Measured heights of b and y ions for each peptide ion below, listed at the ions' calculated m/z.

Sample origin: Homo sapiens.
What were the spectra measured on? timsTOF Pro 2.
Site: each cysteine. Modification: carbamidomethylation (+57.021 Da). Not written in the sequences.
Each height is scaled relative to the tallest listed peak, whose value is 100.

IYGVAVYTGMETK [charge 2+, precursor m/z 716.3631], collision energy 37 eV
829.376=100.0(y7) 433.245=90.9(b4)
334.176=83.0(b3) 666.313=78.4(y6)
766.413=63.6(b7) 565.265=61.4(y5)
928.444=59.1(y8) 1155.571=43.2(y11)
504.282=33.0(b5) 999.482=28.4(y9)
1098.550=26.1(y10) 1318.635=25.0(y12)

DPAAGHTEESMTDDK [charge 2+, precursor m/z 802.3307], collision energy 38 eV
377.167=100.0(y3) 549.242=93.5(b6)
478.214=92.4(y4) 825.329=90.2(y7)
355.161=77.2(b4) 609.255=73.9(y5)
1342.522=71.7(b13) 284.124=65.2(b3)
954.372=64.1(y8) 262.140=59.8(y2)
213.087=57.6(b2) 1192.479=53.3(y10)
1391.574=53.3(y13) 1055.420=52.2(y9)
412.183=51.1(b5) 1249.500=51.1(y11)
650.289=46.7(b7) 908.374=31.5(b9)
779.332=22.8(b8) 1227.495=21.7(b12)
1320.537=10.9(y12) 696.287=9.8(y6)

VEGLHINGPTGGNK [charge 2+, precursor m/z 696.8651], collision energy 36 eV
744.363=100.0(y8) 994.506=81.2(y10)
763.410=76.3(b7) 1293.655=63.8(y13)
649.367=62.5(b6) 630.321=51.3(y7)
820.431=38.7(b8) 536.283=35.0(b5)
857.448=30.0(y9) 375.199=18.8(y4)

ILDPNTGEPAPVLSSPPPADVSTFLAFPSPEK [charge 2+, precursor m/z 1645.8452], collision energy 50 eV
1008.500=100.0(b10) 704.361=69.2(y6)
557.293=58.3(y5) 1204.621=48.3(b12)
840.410=37.4(b8) 888.483=9.9(y8)
1437.726=9.9(y13)

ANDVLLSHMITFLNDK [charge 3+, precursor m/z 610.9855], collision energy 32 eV
491.257=100.0(y8 2+) 636.335=100.0(y5)
765.921=88.4(y13 2+) 559.787=87.2(y9 2+)
716.387=82.6(y12 2+) 301.114=80.2(b3)
376.183=76.8(y3) 850.467=75.6(y7)
489.267=74.4(y4) 659.845=72.1(y11 2+)
400.183=68.6(b4) 1318.682=68.6(y11)
981.482=65.1(b9) 603.303=62.8(y10 2+)
1118.566=54.6(y9) 981.507=52.3(y8)
850.442=48.8(b8) 1205.598=47.7(y10)
513.267=45.3(b5) 737.383=44.2(y6)
823.435=31.4(y14 2+)

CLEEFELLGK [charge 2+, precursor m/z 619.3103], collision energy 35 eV
964.499=100.0(y8) 430.302=43.2(y4)
706.413=40.2(y6) 559.345=39.4(y5)
679.276=35.6(b5) 274.122=26.5(b2)
403.165=25.8(b3) 808.318=24.2(b6)
1034.486=18.9(b8) 835.456=16.7(y7)
1077.583=12.1(y9)

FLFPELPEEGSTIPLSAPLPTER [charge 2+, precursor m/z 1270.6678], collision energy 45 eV
502.262=100.0(y4) 747.408=92.1(b6)
783.436=75.3(y7) 505.281=48.3(b4)
712.399=36.0(y6) 1080.605=32.6(y10)
634.324=21.4(b5)

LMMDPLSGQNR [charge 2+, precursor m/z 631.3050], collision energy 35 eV
771.411=100.0(y7) 1017.478=27.9(y9)
561.274=27.2(y5) 474.242=18.1(y4)
289.162=16.2(y2) 886.438=15.9(y8)
491.199=12.9(b4) 1148.519=10.0(y10)
973.448=8.1(b9) 245.132=6.7(b2)
376.172=5.0(b3) 701.336=4.1(b6)
674.358=3.1(y6) 788.368=3.1(b7)
417.220=3.0(y3) 588.252=1.0(b5)

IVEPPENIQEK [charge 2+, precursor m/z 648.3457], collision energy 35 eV
954.489=100.0(y8) 892.477=85.9(b8)
404.214=74.1(y3) 213.160=72.9(b2)
342.202=69.4(b3) 631.341=56.5(y5)
857.436=52.9(y7) 1083.532=41.2(y9)
760.384=30.6(y6) 1182.600=10.6(y10)

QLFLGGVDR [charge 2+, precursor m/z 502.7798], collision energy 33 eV
503.257=100.0(y5) 763.410=77.4(y7)
389.214=41.8(y3) 446.236=41.8(y4)
616.341=34.5(y6) 616.345=27.1(b6)
389.218=22.6(b3) 830.441=16.4(b8)
876.494=13.0(y8)

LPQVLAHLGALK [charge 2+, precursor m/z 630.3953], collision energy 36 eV
438.271=100.0(b4) 388.255=74.8(y4)
1000.594=69.7(b10) 822.520=64.7(y8)
339.203=63.9(b3) 622.392=57.1(b6)
501.340=47.9(y5) 709.436=44.5(y7)
551.355=40.3(b5) 638.398=19.3(y6)
1049.647=19.3(y10) 921.588=16.8(y9)

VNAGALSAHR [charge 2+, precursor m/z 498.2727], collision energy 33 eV
654.368=100.0(y6) 470.247=94.6(y4)
896.470=81.1(y9) 214.119=72.9(b2)
583.331=70.3(y5) 711.390=48.7(y7)
782.427=12.2(y8)

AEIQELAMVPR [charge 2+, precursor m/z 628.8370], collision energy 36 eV
815.444=100.0(y7) 371.240=87.1(y3)
1056.587=75.3(y9) 272.172=69.9(y2)
442.230=64.5(b4) 684.356=63.4(b6)
686.402=62.4(y6) 573.318=54.8(y5)
502.281=41.9(y4) 943.503=10.8(y8)

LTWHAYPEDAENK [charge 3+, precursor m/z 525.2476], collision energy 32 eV
261.156=100.0(y2) 680.302=83.3(y11 2+)
609.314=75.8(b5) 461.235=74.2(y4)
587.262=73.3(y10 2+) 390.198=72.5(y3)
401.682=64.2(y7 2+) 538.277=55.0(b4)
802.358=55.0(y7) 772.378=51.7(b6)
576.262=50.8(y5) 305.161=45.8(b5 2+)
1036.458=44.2(y9) 705.305=36.7(y6)
1173.517=36.7(y10) 714.315=27.5(b12 2+)
965.421=20.8(y8)